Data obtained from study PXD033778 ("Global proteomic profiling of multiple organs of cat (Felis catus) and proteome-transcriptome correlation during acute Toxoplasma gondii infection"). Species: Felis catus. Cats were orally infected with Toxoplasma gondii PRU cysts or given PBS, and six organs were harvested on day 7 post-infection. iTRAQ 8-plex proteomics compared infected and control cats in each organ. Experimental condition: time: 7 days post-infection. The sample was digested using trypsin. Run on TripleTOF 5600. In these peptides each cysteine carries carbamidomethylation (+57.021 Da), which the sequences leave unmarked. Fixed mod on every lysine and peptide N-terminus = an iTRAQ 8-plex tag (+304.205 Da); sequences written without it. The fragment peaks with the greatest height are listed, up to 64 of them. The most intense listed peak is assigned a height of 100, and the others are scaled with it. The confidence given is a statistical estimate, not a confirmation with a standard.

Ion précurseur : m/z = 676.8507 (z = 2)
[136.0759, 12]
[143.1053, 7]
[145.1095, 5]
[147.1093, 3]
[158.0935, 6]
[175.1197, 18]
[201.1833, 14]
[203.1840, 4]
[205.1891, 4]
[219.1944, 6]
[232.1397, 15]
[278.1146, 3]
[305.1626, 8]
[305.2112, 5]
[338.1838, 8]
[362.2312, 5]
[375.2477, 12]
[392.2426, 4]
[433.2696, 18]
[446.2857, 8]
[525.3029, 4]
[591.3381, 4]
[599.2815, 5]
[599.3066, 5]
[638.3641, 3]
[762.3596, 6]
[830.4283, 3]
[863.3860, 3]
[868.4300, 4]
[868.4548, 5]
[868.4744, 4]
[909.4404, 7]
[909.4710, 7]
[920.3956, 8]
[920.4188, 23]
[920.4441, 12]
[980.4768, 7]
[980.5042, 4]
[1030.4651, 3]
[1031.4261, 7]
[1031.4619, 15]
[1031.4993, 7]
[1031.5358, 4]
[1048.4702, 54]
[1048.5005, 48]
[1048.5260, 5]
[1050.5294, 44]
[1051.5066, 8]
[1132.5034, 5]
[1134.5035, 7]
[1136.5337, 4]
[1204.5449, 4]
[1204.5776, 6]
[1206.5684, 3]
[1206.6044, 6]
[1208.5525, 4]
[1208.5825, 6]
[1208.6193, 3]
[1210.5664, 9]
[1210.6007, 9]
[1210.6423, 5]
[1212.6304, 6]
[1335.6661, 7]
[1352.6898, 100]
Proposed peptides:
1. QGTYGGYFR (good)
Mods: only the fixed ones
Molecular formula: C55[13C]7H89N16[15N]O17
Calculated monoisotopic mass: 1351.6828 Da
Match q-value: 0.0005
Taxon: Felis catus
Neutral mass: 1351.687 Da
Labelled peaks:
[136.0759, 12] (Imm-Y)
[143.1053, 7] (none)
[145.1095, 5] (none)
[147.1093, 3] (none)
[158.0935, 6] (y1-NH3+)
[175.1197, 18] (y1+)
[201.1833, 14] (none)
[203.1840, 4] (none)
[205.1891, 4] (none)
[219.1944, 6] (none)
[232.1397, 15] (none)
[278.1146, 3] (none)
[305.1626, 8] (y2-NH3+)
[305.2112, 5] (tag ion)
[338.1838, 8] (none)
[362.2312, 5] (none)
[375.2477, 12] (none)
[392.2426, 4] (none)
[433.2696, 18] (b1+)
[446.2857, 8] (none)
[525.3029, 4] (none)
[591.3381, 4] (b3+)
[599.2815, 5] (none)
[599.3066, 5] (none)
[638.3641, 3] (none)
[762.3596, 6] (y6+)
[830.4283, 3] (none)
[863.3860, 3] (none)
[868.4300, 4] (none)
[868.4548, 5] (b6+)
[868.4744, 4] (none)
[909.4404, 7] (none)
[909.4710, 7] (none)
[920.3956, 8] (none)
[920.4188, 23] (y8+)
[920.4441, 12] (none)
[980.4768, 7] (none)
[980.5042, 4] (none)
[1030.4651, 3] (none)
[1031.4261, 7] (none)
[1031.4619, 15] (none)
[1031.4993, 7] (b7+)
[1031.5358, 4] (none)
[1048.4702, 54] (none)
[1048.5005, 48] (none)
[1048.5260, 5] (none)
[1050.5294, 44] (none)
[1051.5066, 8] (none)
[1132.5034, 5] (none)
[1134.5035, 7] (none)
[1136.5337, 4] (none)
[1204.5449, 4] (none)
[1204.5776, 6] (none)
[1206.5684, 3] (none)
[1206.6044, 6] (none)
[1208.5525, 4] (none)
[1208.5825, 6] (none)
[1208.6193, 3] (none)
[1210.5664, 9] (none)
[1210.6007, 9] (none)
[1210.6423, 5] (none)
[1212.6304, 6] (none)
[1335.6661, 7] (none)
[1352.6898, 100] (parent+)